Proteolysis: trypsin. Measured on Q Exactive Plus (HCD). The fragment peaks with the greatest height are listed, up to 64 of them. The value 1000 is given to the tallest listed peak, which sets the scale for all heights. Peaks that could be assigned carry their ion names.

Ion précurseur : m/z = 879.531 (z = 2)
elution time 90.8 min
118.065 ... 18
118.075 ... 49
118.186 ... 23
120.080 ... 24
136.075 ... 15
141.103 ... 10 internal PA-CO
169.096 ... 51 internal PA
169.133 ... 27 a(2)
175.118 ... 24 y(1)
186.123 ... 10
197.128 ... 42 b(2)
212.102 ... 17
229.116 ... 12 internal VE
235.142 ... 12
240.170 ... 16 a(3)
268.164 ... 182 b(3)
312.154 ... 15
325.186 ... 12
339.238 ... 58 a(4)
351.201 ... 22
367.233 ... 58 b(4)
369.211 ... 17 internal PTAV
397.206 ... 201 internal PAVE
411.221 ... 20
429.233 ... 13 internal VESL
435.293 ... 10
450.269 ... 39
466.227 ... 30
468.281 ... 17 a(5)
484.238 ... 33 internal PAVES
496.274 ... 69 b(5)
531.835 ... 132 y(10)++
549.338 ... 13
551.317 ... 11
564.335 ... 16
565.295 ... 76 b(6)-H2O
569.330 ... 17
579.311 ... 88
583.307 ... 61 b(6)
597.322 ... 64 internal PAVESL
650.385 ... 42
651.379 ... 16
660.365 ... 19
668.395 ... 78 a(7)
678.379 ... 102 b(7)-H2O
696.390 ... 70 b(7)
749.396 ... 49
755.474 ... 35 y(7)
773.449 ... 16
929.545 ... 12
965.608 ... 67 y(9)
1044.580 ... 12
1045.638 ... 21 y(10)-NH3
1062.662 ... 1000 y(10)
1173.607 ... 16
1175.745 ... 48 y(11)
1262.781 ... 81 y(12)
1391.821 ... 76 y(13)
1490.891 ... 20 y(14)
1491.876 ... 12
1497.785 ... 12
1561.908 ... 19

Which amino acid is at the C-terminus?
It is arginine (R).

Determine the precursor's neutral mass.
Subtract 1.00728 from the m/z and multiply the result by 2: 1757.047 Da.

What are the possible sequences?
VPAVESLPPLPTAVLVR
Match confidence: 0.99
Close rivals: none close

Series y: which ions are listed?
y1, y7, y9, y10, y11, y12, y13 and y14.

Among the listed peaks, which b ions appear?
b2, b3, b4, b5, b6 and b7.

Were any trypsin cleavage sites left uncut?
None were missed.

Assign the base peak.
Peak at m/z 1062.662, assigned y(10): the last 10 residues (PPLPTAVLVR), charge 1+.